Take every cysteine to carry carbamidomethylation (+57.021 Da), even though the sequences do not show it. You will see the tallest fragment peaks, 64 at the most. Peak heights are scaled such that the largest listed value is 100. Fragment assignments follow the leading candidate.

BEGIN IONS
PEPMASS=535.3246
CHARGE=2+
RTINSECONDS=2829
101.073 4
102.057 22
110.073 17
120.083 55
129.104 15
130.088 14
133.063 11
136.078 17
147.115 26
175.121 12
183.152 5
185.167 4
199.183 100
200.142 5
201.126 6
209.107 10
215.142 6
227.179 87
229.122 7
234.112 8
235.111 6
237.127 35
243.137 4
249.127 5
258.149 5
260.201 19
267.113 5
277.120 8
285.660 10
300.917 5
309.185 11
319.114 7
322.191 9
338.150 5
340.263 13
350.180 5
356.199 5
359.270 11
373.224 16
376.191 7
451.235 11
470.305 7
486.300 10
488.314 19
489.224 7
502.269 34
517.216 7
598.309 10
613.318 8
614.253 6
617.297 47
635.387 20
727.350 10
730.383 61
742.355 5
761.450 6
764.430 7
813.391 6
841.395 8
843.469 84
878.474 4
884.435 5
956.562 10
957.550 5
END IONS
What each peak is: 199.18 a2 | 227.18 b2 | 843.47 y7 | 730.38 y6 | 617.30 y5 | 502.27 y4 | 102.06 imm E | 373.22 y3 | 340.26 b3 | 175.12 y1 | 956.56 y8 | 229.12 LD internal | 201.13 LD-CO internal | 356.20 y3-NH3
Best hit: ILILDEPTR (0.98)
Modified residues: none
Calculated mass: 1068.6179 Da
Mass error: +15.6 ppm
Share of listed intensity explained: 50%
Neutral mass: 1068.635 Da
Order not shown by the fragments: P7-T8

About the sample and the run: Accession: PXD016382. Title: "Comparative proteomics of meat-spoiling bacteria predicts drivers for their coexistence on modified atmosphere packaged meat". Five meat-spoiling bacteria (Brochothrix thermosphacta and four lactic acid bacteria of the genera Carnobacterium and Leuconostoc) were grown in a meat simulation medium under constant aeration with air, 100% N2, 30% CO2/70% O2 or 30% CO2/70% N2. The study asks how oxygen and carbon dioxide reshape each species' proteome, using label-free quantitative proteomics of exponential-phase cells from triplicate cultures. The sample: material: bacterial cells; medium: meat simulation medium; time: exponential growth phase. Protease: trypsin. The fragmentation method was HCD, and the measurements were made on Q Exactive HF-X.